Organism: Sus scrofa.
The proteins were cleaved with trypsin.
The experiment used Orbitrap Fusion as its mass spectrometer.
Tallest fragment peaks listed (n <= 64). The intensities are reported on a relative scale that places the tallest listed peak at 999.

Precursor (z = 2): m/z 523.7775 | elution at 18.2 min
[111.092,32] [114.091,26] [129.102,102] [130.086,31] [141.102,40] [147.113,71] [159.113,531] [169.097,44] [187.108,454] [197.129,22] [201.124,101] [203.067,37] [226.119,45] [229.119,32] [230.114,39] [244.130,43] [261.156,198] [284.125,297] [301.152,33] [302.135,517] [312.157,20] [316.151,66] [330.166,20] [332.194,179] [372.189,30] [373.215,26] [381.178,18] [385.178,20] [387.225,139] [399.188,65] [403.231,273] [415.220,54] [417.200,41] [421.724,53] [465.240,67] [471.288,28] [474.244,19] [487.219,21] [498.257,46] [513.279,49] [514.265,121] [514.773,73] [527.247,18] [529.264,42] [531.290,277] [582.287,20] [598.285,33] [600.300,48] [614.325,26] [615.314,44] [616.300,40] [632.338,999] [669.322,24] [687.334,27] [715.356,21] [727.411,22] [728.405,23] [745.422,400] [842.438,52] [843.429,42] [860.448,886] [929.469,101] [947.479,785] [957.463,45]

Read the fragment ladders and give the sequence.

The precursor appears at m/z 523.7775 with charge 2+; its neutral mass is 1045.540 Da.

y ions in order from the C-terminus, measured from water plus a proton (19.018):
y1 147.113: +128.095 = K
y2 261.156: +114.043 = N
y3 332.194: +71.038 = A
y4 403.231: +71.037 = A
y5 531.290: +128.059 = Q
y6 632.338: +101.048 = T
y7 745.422: +113.084 = L/I
y8 860.448: +115.026 = D
y9 947.479: +87.031 = S
From the last y ion to the intact peptide (MH+): 99.07 = V

For the b series, read from the N-terminus and start from a proton (1.007):
b2 187.108: +186.101 = a gap that fits S + V (order open)
b3 302.135: +115.027 = D
b4 415.220: +113.085 = L/I

For the matched peptide, VSDLTQAANK, the calculated mass is 1045.540 Da. These steps cannot tell L from I.

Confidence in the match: almost certain
Identified fragments: y1 +K 147.113; y2 +N 261.156; y3 +A 332.194; y4 +A 403.231; y5 +Q 531.290; y6 +T 632.338; y7 +L 745.422; y7^2 373.215; y8 +D 860.448; y9 +S 947.479; y9^2 474.244; b2 +VS 187.108; b3 +D 302.135; b4 +L 415.220; y1-H2O 129.102; y1-NH3 130.086; y2-NH3 244.130; y5-NH3 514.265; y6-H2O 614.325; y6-NH3 615.314; y7-H2O 727.411; y8-H2O 842.438; y8-NH3 843.429; y8-H2O^2 421.724; y9-H2O 929.469; y9-H2O^2 465.240; b2-H2O 169.097; b3-H2O 284.125; b5-H2O 498.257; a2 159.113; a4 387.225; precursor-H2O^2 514.773; DL-CO internal 201.124; SD internal 203.067; DL internal 229.119; TQ internal 230.114; TQA internal 301.152; DLT-H2O internal 312.157; SDL internal 316.151; DLT internal 330.166; TQAA internal 372.189; SDLT internal 417.200